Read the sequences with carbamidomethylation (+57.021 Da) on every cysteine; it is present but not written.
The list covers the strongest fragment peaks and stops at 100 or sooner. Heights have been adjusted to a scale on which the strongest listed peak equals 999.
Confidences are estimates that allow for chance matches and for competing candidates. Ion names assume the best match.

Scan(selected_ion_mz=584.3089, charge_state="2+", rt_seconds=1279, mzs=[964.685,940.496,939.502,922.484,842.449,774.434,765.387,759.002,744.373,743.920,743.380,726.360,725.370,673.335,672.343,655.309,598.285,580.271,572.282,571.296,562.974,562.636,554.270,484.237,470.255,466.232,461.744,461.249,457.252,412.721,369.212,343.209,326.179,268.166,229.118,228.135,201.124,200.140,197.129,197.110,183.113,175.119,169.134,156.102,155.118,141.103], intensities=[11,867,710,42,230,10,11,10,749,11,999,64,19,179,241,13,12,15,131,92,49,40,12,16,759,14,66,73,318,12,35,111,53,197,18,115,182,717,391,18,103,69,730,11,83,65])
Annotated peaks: [(175.119, "y1 +R"), (343.209, "y3 +PA"), (457.252, "y4 +N"), (571.296, "y5 +N"), (672.343, "y6 +T"), (743.380, "y7 +A"), (842.449, "y8 +V"), (939.502, "y9 +P"), (470.255, "y9(2+)"), (229.118, "b2 +N[Deamidated]I"), (326.179, "y3-NH3"), (554.270, "y5-NH3"), (725.370, "y7-H2O"), (726.360, "y7-NH3"), (412.721, "y8-H2O(2+)"), (922.484, "y9-NH3"), (461.249, "y9-H2O(2+)"), (461.744, "y9-NH3(2+)"), (201.124, "a2"), (169.134, "int(PV-CO)"), (197.129, "int(PV)"), (268.166, "int(PVA)"), (369.212, "int(PVAT)")]
Peptide matches:
- N[Deamidated]IPVATNNPAR (prob. 98%)
Modifications: deamidation on N1
Calculated mass: 1166.6044 Da
Precursor error: -1.0 ppm
Share of listed intensity explained: 63%
Cleavages seen: 8 of 10
Source protein: Sialic acid-binding Ig-like lectin 12 (SIGLEC12, Q96PQ1)
Precursor neutral mass: 1166.603 Da
Stretches of unproven order: N1-I2, P9-A10

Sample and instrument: organism=Homo sapiens. Digestion enzyme: trypsin. Fragmentation used: HCD.